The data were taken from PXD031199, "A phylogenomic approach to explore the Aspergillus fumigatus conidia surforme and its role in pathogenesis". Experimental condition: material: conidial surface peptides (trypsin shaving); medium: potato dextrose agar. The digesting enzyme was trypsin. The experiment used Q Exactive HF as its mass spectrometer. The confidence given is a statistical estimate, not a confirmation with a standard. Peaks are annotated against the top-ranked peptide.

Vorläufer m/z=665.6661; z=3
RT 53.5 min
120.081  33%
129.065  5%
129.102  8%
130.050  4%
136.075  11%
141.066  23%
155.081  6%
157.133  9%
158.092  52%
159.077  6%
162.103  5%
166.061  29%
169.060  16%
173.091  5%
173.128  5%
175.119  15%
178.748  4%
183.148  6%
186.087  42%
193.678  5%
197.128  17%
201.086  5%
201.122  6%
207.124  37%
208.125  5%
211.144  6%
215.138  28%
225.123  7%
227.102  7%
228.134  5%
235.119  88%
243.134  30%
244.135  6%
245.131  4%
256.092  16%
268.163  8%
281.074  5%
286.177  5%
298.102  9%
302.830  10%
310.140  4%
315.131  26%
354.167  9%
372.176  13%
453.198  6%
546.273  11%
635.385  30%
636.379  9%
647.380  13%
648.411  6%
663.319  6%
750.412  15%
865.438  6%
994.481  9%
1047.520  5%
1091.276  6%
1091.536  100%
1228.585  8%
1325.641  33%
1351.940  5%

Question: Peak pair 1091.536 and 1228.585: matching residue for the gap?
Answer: The residue mass of histidine (H) is 137.059, which matches the gap of 137.049.

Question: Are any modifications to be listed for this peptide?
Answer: None to report.

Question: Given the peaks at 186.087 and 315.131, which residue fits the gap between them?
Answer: Gap of 129.044 observed, consistent with residue mass 129.043 for glutamate (E).

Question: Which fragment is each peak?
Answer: 175.12 = y1, 635.39 = y5, 750.41 = y6, 865.44 = y7, 994.48 = y8, 1091.54 = y9, 546.27 = y9++, 1228.59 = y10, 1325.64 = y11, 663.32 = y11++, 186.09 = b2, 315.13 = b3, 169.06 = b2-NH3, 298.10 = b3-NH3, 158.09 = a2, 173.09 = internal AE-CO, 173.13 = internal VT-CO, 183.15 = internal IP-CO, 197.13 = internal TL-H2O, 201.09 = internal AE, 201.12 = internal VT, 207.12 = internal PH-CO, 211.14 = internal IP, 215.14 = internal TL, 225.12 = internal EI-H2O, 227.10 = internal PE, 235.12 = internal PH, 243.13 = internal EI, 354.17 = internal EIE-H2O, 372.18 = internal EIE, 120.08 = immonium F

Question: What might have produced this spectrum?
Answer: NAEIEIPHPEDDFVTLR
Probability: 99%

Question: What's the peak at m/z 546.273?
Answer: The peak at m/z 546.273 comes from y9++, that is, the last 9 residues (PEDDFVTLR), charge 2+.

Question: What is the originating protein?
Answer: Alpha-1,2-mannosidase, putative (AFUB_090260, B0YCI0, Aspergillus fumigatus), residues 293 to 309.

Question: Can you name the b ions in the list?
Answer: b2 and b3.